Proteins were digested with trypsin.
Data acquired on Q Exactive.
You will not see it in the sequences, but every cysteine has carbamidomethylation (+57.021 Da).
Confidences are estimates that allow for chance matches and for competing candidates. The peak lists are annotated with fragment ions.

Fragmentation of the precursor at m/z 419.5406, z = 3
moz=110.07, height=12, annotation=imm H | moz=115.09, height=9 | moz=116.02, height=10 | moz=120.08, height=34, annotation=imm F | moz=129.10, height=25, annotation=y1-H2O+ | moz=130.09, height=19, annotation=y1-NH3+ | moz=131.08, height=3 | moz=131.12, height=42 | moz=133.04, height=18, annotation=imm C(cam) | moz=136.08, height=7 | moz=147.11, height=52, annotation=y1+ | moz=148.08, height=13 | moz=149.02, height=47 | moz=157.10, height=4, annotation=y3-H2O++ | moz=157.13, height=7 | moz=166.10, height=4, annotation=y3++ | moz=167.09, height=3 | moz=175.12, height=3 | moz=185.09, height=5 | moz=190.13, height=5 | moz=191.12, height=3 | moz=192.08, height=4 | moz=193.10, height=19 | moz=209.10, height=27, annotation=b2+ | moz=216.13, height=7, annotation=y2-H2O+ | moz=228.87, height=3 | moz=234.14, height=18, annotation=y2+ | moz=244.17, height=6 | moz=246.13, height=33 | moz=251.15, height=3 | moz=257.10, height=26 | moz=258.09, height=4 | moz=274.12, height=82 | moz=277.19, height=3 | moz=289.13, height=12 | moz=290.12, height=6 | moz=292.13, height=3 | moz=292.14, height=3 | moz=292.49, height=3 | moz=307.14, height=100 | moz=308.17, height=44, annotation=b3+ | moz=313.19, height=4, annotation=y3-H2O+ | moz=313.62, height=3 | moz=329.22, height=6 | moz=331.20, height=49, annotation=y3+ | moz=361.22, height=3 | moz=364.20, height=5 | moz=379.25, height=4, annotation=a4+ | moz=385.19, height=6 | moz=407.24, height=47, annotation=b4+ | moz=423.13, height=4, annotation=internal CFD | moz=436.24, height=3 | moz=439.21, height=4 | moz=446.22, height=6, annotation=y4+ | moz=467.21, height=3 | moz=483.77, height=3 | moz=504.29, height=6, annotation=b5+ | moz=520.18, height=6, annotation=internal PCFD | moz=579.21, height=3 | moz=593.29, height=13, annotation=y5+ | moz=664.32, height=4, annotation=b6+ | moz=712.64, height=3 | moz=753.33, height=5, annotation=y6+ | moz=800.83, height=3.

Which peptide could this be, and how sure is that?
AHVVPCFDPSK [99%]

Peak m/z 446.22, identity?
The ion at m/z 446.22 is y4+, corresponding to the last 4 residues (DPSK), charge 1+.

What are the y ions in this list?
y1, y2, y3, y4, y5 and y6.

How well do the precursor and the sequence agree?
Theory gives m/z 419.5413; the error is then -1.6 ppm.